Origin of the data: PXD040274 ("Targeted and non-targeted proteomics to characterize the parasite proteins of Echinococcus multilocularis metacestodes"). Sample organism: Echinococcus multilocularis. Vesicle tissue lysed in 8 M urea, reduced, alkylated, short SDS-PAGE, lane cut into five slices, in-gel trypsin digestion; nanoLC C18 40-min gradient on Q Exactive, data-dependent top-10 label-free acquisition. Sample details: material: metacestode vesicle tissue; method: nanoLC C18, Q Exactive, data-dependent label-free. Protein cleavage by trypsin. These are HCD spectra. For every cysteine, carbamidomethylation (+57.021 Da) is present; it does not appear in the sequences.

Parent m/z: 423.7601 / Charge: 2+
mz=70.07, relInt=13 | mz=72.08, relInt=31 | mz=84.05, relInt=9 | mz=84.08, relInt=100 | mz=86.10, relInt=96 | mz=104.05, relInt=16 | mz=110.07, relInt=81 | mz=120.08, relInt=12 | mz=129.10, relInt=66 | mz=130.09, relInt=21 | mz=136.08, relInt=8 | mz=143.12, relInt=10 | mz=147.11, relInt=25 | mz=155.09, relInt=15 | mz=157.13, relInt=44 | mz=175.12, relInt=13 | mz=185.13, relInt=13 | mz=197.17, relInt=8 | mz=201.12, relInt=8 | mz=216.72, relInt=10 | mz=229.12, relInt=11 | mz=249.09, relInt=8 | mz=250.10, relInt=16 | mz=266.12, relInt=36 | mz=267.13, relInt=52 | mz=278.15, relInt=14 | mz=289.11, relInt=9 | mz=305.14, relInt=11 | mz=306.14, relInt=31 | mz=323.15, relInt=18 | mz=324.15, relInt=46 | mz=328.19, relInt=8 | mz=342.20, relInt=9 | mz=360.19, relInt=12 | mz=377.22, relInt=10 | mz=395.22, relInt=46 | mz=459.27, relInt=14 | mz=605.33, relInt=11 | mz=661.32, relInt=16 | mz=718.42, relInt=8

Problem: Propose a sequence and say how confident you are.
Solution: KLVEVMK (confidence 0.99)

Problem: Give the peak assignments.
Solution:
ion	m/z
y1	147.11
y2	278.15
y3	377.22
y5	605.33
y6	718.42
y1-H2O	129.10
y1-NH3	130.09
internal VEV	328.19
internal LVE	342.20
imm(V)	72.08
imm(E-H2O)	84.05
imm(K-NH3)	84.08
imm(L/I)	86.10
imm(M)	104.05

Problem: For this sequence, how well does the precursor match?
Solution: Theory gives m/z 423.7595; the error is then +1.4 ppm.